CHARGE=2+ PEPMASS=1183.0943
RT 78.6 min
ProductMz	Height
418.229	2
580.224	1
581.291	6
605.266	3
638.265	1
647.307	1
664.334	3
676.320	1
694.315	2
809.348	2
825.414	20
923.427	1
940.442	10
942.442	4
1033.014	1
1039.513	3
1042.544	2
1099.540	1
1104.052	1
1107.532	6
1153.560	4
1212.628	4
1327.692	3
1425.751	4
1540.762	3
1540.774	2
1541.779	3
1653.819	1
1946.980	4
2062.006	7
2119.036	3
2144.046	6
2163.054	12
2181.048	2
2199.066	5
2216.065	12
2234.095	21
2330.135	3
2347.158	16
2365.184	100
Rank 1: TTVTNFGLAHVANVDPFYNTAL (0.99)
Modifications: none; Chemical formula: C108H161N27O33; Theoretical neutral mass: 2364.1750 Da; Precursor error: -0.4 ppm; Matched intensity: 74%; Cleavages seen: 11 of 21; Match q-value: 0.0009; Observed mass: 2364.174 Da; Order not shown by the fragments: T1-F6, G7-H10, V11-A12, P16-F17
Labelled peaks: y4+ = 418.23 | y5+ = 581.29 | y7+ = 825.41 | y8+ = 940.44 | y9+ = 1039.51 | y10+ = 1153.56 | b6+ = 664.33 | b10+ = 1042.54 | b12+ = 1212.63 | b14+ = 1425.75 | b15+ = 1540.77 | b19+ = 2062.01 | b20+ = 2163.05 | b21+ = 2234.10 | y8-NH3+ = 923.43 | b6-NH3+ = 647.31 | b21-H2O+ = 2216.07 | precursor+ = 2365.18

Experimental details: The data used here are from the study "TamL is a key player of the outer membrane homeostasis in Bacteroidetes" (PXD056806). The sample originates from Flavobacterium johnsoniae. Protease used: trypsin. Acquisition was done on timsTOF Pro.